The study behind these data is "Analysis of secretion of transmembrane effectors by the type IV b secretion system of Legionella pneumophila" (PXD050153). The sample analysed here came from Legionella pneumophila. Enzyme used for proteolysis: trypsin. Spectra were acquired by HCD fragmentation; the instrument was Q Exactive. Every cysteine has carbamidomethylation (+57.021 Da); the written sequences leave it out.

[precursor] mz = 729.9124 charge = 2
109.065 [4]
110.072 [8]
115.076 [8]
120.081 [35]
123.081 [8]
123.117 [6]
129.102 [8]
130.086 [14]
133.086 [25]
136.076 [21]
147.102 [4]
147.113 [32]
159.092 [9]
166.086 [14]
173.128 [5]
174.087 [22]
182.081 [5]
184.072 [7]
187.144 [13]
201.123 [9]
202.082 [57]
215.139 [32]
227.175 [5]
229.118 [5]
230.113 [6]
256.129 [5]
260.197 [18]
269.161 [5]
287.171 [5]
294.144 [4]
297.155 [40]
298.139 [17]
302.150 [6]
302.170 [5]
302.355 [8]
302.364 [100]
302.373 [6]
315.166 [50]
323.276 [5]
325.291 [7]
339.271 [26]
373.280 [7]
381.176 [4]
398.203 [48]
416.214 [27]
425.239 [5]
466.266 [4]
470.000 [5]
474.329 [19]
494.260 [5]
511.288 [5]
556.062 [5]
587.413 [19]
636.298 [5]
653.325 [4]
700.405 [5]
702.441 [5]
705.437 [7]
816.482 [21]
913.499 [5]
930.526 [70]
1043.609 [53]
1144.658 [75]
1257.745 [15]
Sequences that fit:
1. NSLTINNDITLLK: 0.99
Modifications: none; Elemental formula: C63H111N17O22; Mass error: +0.9 ppm; Explained intensity: 66%; Cleavages seen: 11 of 12; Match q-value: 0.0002; Protein match: Chymotrypsinogen A (P00766); Residues: 95-107; Taxon: Bos taurus; Peptide ends: one end was not made by the enzyme
What each peak is: {"129.102": "y1-H2O", "130.086": "y1-NH3", "147.113": "y1", "173.128": "SL-CO internal", "174.087": "a2", "184.072": "b2-H2O", "187.144": "LT-CO internal", "201.123": "SL internal", "202.082": "b2", "215.139": "LT internal", "227.175": "LL internal", "229.118": "DI internal", "260.197": "y2", "287.171": "a3", "297.155": "b3-H2O", "298.139": "b3-NH3", "302.170": "SLT internal", "315.166": "b3", "373.280": "y3", "398.203": "b4-H2O", "416.214": "b4", "474.329": "y4", "511.288": "b5-H2O", "587.413": "y5", "702.441": "y6", "816.482": "y7", "913.499": "y8-NH3", "930.526": "y8", "1043.609": "y9", "1144.658": "y10", "1257.745": "y11"}